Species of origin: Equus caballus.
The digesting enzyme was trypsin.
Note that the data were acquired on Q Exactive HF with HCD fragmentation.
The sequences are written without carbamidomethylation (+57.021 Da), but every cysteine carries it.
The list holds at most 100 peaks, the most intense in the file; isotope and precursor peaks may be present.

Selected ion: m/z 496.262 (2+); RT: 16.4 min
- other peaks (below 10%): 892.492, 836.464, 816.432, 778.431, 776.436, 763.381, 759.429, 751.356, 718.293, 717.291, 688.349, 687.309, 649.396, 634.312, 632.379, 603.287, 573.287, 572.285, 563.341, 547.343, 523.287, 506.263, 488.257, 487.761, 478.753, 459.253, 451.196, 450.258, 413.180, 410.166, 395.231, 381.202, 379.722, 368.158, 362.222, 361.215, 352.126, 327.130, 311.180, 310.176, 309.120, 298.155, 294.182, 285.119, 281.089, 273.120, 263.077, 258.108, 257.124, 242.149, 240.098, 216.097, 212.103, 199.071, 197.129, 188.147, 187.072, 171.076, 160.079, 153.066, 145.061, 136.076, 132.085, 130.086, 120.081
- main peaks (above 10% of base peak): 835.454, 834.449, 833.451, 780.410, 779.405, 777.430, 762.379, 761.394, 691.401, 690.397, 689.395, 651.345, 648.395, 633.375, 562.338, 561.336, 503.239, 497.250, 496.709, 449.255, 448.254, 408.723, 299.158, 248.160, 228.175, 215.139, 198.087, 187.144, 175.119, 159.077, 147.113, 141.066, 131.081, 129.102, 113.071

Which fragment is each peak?
y1 175.12, y3 361.22, y4 448.25, y5 561.34, y6 632.38, y7 689.40, y8 776.44, y9 833.45, b2 159.08, b3 216.10, y9-17 816.43, y9-17^2 408.72, b2-18 141.07, b3-18 198.09, b4-18 285.12, b6-18 413.18, a2 131.08, internal GAL 242.15, internal GSGA 273.12, a2 M+1 132.09, b2 M+1 160.08

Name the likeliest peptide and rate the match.
GTGSGALSSVR
Est. probability: 0.99
Next best: n/a

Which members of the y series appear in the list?
y1, y3, y4, y5, y6, y7, y8 and y9.

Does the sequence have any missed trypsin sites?
No, none.